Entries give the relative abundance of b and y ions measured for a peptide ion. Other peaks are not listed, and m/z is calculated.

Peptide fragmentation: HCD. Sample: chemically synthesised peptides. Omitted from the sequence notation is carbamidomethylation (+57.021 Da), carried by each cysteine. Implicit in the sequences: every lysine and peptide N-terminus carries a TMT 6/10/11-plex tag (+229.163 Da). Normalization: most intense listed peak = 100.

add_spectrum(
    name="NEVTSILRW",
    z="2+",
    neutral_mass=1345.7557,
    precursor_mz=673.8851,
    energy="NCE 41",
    peak_mz=[205.097, 344.213, 361.198, 473.256, 571.840, 572.324, 587.366, 673.372, 674.398, 760.404, 775.446, 873.488, 874.515, 986.572, 1003.557],
    RelativeIntensity=[6, 21, 9, 66, 20, 61, 4, 39, 56, 100, 14, 36, 38, 24, 71],
    ion=["y1", "b1", "y2", "b2", "b8 2+", "b3", "y4", "b4", "y5", "b5", "y6", "b6", "y7", "b7", "y8"]
)

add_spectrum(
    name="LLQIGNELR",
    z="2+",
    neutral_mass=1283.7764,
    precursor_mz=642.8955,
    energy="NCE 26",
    peak_mz=[175.119, 288.203, 343.254, 456.338, 584.397, 588.310, 697.481, 701.394, 754.502, 829.453, 868.545, 942.537, 997.588, 1110.672],
    RelativeIntensity=[31, 100, 35, 22, 19, 14, 22, 15, 7, 20, 10, 37, 97, 26],
    ion=["y1", "y2", "b1", "b2", "b3", "y5", "b4", "y6", "b5", "y7", "b6", "y8", "b7", "b8"]
)

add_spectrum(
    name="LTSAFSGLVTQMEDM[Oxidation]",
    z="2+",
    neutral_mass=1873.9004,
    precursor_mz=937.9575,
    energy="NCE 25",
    peak_mz=[166.053, 281.080, 343.254, 410.123, 531.334, 541.163, 602.371, 669.222, 749.440, 770.270, 836.472, 869.338, 893.493, 1006.577, 1105.646, 1206.693, 1334.752, 1465.792, 1594.835],
    RelativeIntensity=[24, 62, 7, 26, 6, 54, 11, 19, 29, 47, 16, 10, 19, 58, 100, 32, 21, 10, 8],
    ion=["y1", "y2", "b1", "y3", "b3", "y4", "b4", "y5", "b5", "y6", "b6", "y7", "b7", "b8", "b9", "b10", "b11", "b12", "b13"]
)

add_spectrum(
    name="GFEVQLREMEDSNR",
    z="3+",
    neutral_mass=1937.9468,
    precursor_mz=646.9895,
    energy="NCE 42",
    peak_mz=[175.119, 287.192, 289.162, 376.194, 434.260, 491.221, 518.727, 530.311, 563.303, 575.269, 594.832, 620.263, 660.353, 662.371, 688.833, 724.874, 751.304, 782.387, 790.430, 880.346, 882.925, 903.514],
    RelativeIntensity=[93, 17, 6, 100, 28, 20, 3, 8, 97, 3, 6, 11, 3, 31, 3, 6, 13, 21, 22, 13, 6, 3],
    ion=["y1", "b1", "y2", "y3", "b2", "y4", "y8 2+", "b7 2+", "b3", "y9 2+", "b8 2+", "y5", "b9 2+", "b4", "y11 2+", "b10 2+", "y6", "b11 2+", "b5", "y7", "b13 2+", "b6"]
)

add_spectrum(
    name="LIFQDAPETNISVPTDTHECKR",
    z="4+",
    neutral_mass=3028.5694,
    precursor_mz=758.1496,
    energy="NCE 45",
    peak_mz=[175.119, 343.254, 346.707, 411.229, 456.338, 479.758, 530.282, 532.377, 587.795, 603.407, 638.319, 686.846, 692.407, 731.465, 736.380, 779.896, 821.450, 836.438, 846.492, 917.529, 958.509, 1059.557, 1143.625, 1174.584, 1275.631, 1358.715, 1372.684],
    RelativeIntensity=[17, 58, 2, 2, 66, 5, 30, 2, 5, 34, 6, 53, 7, 12, 5, 11, 6, 4, 100, 40, 6, 13, 4, 3, 2, 3, 19],
    ion=["y1", "b1", "y3 2+", "y4 2+", "b2", "y5 2+", "y6 2+", "y2", "y7 2+", "b3", "y8 2+", "y9 2+", "y3", "b4", "y10 2+", "y11 2+", "y4", "y12 2+", "b5", "b6", "y5", "y6", "b8", "y7", "y8", "b10", "y9"]
)

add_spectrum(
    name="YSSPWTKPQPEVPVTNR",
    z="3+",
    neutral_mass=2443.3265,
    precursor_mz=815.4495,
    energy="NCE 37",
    peak_mz=[175.119, 289.162, 390.210, 393.234, 456.251, 480.266, 489.278, 567.298, 586.331, 654.871, 664.350, 685.399, 703.398, 747.435, 767.427, 797.959, 814.442, 815.953, 850.430, 880.475, 890.999, 911.495, 930.009, 939.525, 951.477, 978.535, 983.041, 1026.557, 1028.069, 1039.553, 1135.615, 1136.606, 1308.735, 1493.864, 1594.911],
    RelativeIntensity=[43, 7, 10, 41, 1, 36, 3, 57, 59, 78, 2, 41, 6, 13, 37, 7, 7, 24, 19, 33, 2, 66, 13, 18, 16, 2, 5, 8, 2, 6, 8, 100, 3, 3, 3],
    ion=["y1", "y2", "y3", "b1", "y8 2+", "b2", "y4", "b3", "y5", "b7 2+", "b4", "y6", "b8 2+", "y11 2+", "b9 2+", "y12 2+", "y7", "b10 2+", "b5", "b11 2+", "y13 2+", "y8", "b12 2+", "y14 2+", "b6", "b13 2+", "y15 2+", "y16 2+", "b14 2+", "y9", "b16 2+", "y10", "b7", "y11", "y12"]
)

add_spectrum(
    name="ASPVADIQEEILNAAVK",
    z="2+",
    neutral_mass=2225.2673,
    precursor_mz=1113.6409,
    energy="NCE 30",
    peak_mz=[301.207, 376.276, 388.239, 475.344, 546.381, 584.361, 617.418, 655.398, 731.461, 770.425, 844.545, 883.509, 920.025, 957.629, 963.541, 1011.567, 1086.672, 1140.610, 1215.715, 1269.652, 1343.773, 1382.736, 1456.857, 1495.821, 1571.884, 1609.864, 1642.921, 1680.901, 1741.990, 1751.938, 1839.042, 1851.006, 1926.074],
    RelativeIntensity=[26, 83, 57, 36, 34, 29, 23, 25, 39, 100, 40, 32, 9, 22, 6, 24, 19, 22, 25, 31, 35, 34, 56, 25, 17, 16, 20, 16, 3, 17, 26, 18, 10],
    ion=["b1", "y1", "b2", "y2", "y3", "b4", "y4", "b5", "y5", "b6", "y6", "b7", "y15 2+", "y7", "y16 2+", "b8", "y8", "b9", "y9", "b10", "y10", "b11", "y11", "b12", "y12", "b13", "y13", "b14", "y14", "b15", "y15", "b16", "y16"]
)

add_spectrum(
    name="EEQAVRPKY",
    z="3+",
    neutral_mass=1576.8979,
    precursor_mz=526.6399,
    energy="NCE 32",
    peak_mz=[182.081, 318.700, 359.213, 396.750, 446.284, 471.764, 481.803, 488.255, 539.339, 545.832, 610.353, 616.314, 636.392, 687.351, 786.419, 942.521],
    RelativeIntensity=[6, 10, 10, 2, 3, 46, 5, 25, 9, 37, 27, 33, 100, 54, 14, 1],
    ion=["y1", "y3 2+", "b1", "y4 2+", "y5 2+", "b6 2+", "y6 2+", "b2", "y2", "y7 2+", "y8 2+", "b3", "y3", "b4", "b5", "b6"]
)